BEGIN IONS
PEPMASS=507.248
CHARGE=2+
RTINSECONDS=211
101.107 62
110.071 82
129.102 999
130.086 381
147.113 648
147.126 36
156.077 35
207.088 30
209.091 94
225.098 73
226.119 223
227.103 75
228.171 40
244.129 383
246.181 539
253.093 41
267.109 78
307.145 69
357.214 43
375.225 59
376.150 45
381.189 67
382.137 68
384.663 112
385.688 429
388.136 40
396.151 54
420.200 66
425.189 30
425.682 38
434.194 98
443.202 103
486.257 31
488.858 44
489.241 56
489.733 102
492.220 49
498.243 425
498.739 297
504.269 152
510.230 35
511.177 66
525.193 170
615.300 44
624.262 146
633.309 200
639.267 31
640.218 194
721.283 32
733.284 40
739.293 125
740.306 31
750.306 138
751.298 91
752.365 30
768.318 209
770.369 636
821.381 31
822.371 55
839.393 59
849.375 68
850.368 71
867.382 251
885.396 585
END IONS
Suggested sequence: KN(+0.98)HEEEVK, probability 0.99
Modifications: deamidation on N2
Elemental formula: C42H68N12O17
Calculated mass: 1012.4825 Da
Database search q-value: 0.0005
Source protein: Keratin, type I cytoskeletal 18 (KRT18, P05783)
Annotated peaks: a1 at 101.107, imm(H) at 110.071, y1-H2O at 129.102, y1-NH3 at 130.086, y1 at 147.113, int. N(+0.98)H-CO at 225.098, b2-H2O at 226.119, b2-NH3 at 227.103, y2-H2O at 228.171, b2 at 244.129, y2 at 246.181, int. N(+0.98)H at 253.093, int. HE at 267.109, y3-H2O at 357.214, y3 at 375.225, b6-NH3 2+ at 376.150, b3 at 381.189, int. N(+0.98)HE at 382.137, b6 2+ at 384.663, y6 2+ at 385.688, int. EEE at 388.136, int. HEE at 396.151, b7-H2O 2+ at 425.189, b7-NH3 2+ at 425.682, b7 2+ at 434.194, y7 2+ at 443.202, y4-H2O at 486.257, b4-H2O at 492.220, prec-H2O 2+ at 498.243, prec-NH3 2+ at 498.739, y4 at 504.269, b4 at 510.230, int. N(+0.98)HEE at 511.177, int. HEEE at 525.193, y5-H2O at 615.300, y5 at 633.309, b5 at 639.267, b6-H2O at 750.306, b6-NH3 at 751.298, y6-H2O at 752.365, b6 at 768.318, y6 at 770.369, a7 at 839.393, b7-H2O at 849.375, b7-NH3 at 850.368, b7 at 867.382, y7 at 885.396

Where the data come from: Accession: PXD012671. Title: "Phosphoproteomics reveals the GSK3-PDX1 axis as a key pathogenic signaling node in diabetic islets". The study covers Homo sapiens and Mus musculus. Recorded for this sample: material: pancreatic islets. The peptides result from digestion with trypsin. The instrument in this experiment was Q Exactive; ions were fragmented by HCD.